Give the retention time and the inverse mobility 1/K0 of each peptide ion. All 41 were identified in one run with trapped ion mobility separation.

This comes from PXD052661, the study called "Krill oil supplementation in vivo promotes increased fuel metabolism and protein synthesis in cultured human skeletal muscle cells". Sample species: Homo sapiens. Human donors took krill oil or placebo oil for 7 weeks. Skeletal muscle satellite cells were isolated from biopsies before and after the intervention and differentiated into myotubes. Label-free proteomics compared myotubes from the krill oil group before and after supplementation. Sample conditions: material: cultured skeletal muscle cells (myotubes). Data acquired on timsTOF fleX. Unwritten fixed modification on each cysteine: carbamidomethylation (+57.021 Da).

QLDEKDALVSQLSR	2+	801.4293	24.0	0.961
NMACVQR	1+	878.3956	7.7	1.218
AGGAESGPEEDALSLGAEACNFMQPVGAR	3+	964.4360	46.6	1.011
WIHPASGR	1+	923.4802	8.6	1.263
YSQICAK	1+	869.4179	7.8	1.240
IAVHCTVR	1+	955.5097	8.2	1.268
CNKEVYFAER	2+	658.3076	11.6	0.876
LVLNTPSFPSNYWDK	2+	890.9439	40.5	1.005
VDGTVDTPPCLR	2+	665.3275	20.1	0.859
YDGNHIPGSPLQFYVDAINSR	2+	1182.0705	44.2	1.136
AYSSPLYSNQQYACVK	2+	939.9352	22.7	1.031
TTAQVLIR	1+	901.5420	15.7	1.266
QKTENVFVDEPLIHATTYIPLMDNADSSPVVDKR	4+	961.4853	44.1	1.030
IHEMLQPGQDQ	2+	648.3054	15.1	0.859
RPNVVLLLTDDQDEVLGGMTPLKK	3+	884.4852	42.5	0.997
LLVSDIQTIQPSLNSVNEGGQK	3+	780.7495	37.7	0.857
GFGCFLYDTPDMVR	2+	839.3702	41.5	0.981
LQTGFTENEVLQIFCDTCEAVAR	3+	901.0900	56.9	0.964
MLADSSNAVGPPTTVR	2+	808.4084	21.8	0.944
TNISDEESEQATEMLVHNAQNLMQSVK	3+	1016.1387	51.4	0.983
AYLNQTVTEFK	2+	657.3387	24.5	0.885
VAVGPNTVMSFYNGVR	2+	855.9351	38.1	0.986
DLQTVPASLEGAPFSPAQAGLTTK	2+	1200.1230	43.5	1.156
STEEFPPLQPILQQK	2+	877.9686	39.0	1.003
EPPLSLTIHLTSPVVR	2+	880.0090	38.3	1.049
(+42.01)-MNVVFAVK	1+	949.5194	45.5	1.275
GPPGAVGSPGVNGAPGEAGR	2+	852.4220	15.9	0.949
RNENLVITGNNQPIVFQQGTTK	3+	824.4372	27.5	0.871
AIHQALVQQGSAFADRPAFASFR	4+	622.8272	29.4	0.854
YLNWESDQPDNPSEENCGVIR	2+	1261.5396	29.3	1.162
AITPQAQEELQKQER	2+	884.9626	13.7	1.002
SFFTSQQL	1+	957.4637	34.0	1.273
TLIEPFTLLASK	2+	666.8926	47.8	0.892
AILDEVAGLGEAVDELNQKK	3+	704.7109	46.6	0.901
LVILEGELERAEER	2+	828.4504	29.0	1.027
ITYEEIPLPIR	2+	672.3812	39.5	0.873
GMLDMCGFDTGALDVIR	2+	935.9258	51.1	1.020
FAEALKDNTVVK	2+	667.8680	17.3	0.910
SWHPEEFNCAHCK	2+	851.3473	12.5	1.015
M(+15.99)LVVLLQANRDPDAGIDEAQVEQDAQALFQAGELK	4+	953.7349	55.2	1.044
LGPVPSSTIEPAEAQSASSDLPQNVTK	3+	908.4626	31.8	1.016